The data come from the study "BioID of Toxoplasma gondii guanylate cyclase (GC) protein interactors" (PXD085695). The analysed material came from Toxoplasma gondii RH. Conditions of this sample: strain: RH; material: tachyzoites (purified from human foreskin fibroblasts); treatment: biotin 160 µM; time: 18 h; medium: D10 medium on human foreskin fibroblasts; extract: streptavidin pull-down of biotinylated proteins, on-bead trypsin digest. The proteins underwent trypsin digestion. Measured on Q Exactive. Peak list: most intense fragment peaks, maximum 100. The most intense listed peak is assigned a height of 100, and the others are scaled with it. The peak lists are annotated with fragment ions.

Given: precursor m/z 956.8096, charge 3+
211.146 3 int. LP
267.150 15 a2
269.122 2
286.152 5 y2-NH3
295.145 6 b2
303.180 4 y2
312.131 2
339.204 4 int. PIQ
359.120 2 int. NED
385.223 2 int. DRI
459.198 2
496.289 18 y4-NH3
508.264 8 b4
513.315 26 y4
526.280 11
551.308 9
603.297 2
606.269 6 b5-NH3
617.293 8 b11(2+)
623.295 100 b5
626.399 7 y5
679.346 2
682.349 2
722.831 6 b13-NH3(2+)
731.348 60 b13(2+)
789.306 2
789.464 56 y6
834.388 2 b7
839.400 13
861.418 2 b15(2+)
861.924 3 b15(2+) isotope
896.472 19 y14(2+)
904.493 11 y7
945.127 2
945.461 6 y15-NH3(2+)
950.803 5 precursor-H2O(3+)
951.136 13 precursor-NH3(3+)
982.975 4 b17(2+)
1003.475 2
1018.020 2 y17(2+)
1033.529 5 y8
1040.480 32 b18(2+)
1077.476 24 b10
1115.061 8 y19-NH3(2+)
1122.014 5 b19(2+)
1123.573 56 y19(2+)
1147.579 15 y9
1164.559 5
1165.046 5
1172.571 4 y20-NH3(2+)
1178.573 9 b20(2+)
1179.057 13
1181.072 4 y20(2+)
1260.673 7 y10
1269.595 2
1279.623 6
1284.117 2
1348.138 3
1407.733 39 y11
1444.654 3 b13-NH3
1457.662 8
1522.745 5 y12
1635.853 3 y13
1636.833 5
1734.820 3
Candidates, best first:
- FFGRDPNAGDRIDFINEDYLPIQR	0.99
Calculated mass: 2867.3991 Da | Error: +2.7 ppm | Share of listed intensity explained: 86% | Cleavages seen: 16 of 23 | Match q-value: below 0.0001 | Residues whose order the peaks leave open: G3-R4, P6-N7, A8-D10, P21-I22, Q23-R24